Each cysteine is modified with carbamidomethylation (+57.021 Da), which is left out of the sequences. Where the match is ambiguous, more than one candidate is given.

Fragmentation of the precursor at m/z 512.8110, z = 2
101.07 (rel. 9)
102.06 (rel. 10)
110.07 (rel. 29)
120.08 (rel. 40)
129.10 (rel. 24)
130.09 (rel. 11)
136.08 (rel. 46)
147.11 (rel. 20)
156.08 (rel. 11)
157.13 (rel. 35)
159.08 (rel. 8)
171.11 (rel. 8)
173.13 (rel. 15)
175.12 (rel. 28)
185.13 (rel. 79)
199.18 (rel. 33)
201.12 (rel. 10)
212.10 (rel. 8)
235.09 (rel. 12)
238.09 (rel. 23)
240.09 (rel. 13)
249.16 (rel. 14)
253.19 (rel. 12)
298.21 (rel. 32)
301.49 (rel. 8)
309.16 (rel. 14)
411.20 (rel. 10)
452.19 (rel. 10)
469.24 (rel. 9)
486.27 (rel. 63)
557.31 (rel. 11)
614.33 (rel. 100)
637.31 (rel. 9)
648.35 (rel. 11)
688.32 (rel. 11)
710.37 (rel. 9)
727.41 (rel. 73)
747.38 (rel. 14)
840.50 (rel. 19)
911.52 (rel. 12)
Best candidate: IAIIGAPNAGK
Reliability: high, 99%
Modified residues: none; Theoretical neutral mass: 1023.6077 Da; Precursor mass error: -0.2 ppm; Bond coverage: 6 of 10; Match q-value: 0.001; Measured neutral mass: 1023.607 Da; Residues the ladder does not order: I1-A2, P7-G10
Peak labels: 614.33 [y7+] | 185.13 [b2+] | 727.41 [y8+] | 486.27 [y5+] | 157.13 [a2+] | 298.21 [b3+] | 129.10 [y1-H2O+] | 147.11 [y1+] | 840.50 [y9+] | 557.31 [y6+] | 130.09 [y1-NH3+] | 469.24 [y5-NH3+] | 212.10 [int PN] | 171.11 [int IG]

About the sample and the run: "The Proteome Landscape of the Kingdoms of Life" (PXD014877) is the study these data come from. Recorded for this sample: organism: Gallus gallus; fraction: high-pH fraction 7. The protein sample was treated with trypsin for digestion. Acquisition: HCD on Q Exactive.